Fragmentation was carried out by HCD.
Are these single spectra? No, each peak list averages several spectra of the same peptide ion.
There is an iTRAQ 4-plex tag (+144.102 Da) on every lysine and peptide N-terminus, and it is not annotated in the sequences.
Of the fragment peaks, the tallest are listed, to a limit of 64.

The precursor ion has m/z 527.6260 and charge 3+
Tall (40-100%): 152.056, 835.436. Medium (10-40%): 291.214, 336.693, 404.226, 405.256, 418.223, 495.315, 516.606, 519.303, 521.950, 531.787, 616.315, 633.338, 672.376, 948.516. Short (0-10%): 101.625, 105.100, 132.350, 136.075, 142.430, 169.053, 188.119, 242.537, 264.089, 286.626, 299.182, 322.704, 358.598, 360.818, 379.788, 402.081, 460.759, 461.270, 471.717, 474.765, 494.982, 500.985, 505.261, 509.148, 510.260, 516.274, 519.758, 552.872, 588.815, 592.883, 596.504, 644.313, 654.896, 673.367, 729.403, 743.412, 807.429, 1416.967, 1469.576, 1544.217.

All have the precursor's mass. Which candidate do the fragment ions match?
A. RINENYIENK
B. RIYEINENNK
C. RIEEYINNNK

Candidate C.

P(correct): 0.99
Peak labels:
b5: 835.436
y4: 633.338
prec-NH3+++: 521.950
b5++: 418.223
b4: 672.376
b4++: 336.693
y4-NH3: 616.315
y2: 405.256
b7++: 531.787
y3: 519.303
y1: 291.214
b6: 948.516
b6++: 474.765
Imm-Y: 136.075
b8++: 588.815
y5-NH3: 729.403